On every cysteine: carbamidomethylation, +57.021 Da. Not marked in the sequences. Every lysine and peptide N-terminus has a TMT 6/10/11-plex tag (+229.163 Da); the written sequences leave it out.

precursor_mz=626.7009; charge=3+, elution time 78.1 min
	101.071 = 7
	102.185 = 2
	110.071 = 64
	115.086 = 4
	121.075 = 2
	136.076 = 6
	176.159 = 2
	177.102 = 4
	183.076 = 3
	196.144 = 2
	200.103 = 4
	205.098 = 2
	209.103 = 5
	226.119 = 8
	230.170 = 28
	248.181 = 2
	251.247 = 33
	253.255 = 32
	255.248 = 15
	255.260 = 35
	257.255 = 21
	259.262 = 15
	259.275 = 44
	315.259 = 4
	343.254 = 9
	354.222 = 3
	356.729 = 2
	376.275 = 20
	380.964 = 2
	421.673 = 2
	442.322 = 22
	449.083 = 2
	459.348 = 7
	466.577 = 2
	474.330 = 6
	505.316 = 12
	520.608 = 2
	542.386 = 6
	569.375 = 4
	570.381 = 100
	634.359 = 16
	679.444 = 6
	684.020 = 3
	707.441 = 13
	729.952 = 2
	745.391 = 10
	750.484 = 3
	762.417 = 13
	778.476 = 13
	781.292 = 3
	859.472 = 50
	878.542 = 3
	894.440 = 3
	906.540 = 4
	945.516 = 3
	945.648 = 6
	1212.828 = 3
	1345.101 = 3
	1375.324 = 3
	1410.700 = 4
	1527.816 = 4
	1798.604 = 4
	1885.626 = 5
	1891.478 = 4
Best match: LVQHAQIPQEEK
Probability correct: 99%
Other candidates: none found
Mods: only the fixed ones
Elemental formula: C78[13C]8H142N20[15N]2O24
Monoisotopic mass: 1877.0776 Da
Precursor error: +1.7 ppm
Measured neutral mass: 1877.081 Da
Labelled peaks:
- immonium Q, 101.071
- immonium H, 110.071
- int AQ, 200.103
- int HA, 209.103
- int PQ, 226.119
- cleaved tag, 230.170
- a1+, 315.259
- b1+, 343.254
- b4++, 354.222
- y1+, 376.275
- b2+, 442.322
- y2+, 505.316
- a3+, 542.386
- b3+, 570.381
- y3+, 634.359
- a4+, 679.444
- b4+, 707.441
- y4-NH3+, 745.391
- a5+, 750.484
- y4+, 762.417
- b5+, 778.476
- y5+, 859.472
- a6+, 878.542
- b6+, 906.540

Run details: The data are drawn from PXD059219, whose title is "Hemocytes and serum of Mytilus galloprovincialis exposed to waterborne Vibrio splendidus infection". The analysed material came from Mytilus galloprovincialis. Hemolymph pools centrifuged into hemocytes and serum; urea/thiourea/CHAPS lysis, acetone precipitation, TCEP/IAA, trypsin digestion; TMT-10plex labelling (5 control, 5 infected), high-pH reversed-phase fractionation into 8 fractions; nanoLC-MS/MS on LTQ-Orbitrap Elite. Experimental condition: run type: fraction series; material: hemocytes; tmt mix: 5 control and 5 Vibrio splendidus infected pools; fraction: high pH fraction 4. Protein digestion was performed with trypsin. Instrument used: LTQ Orbitrap Elite.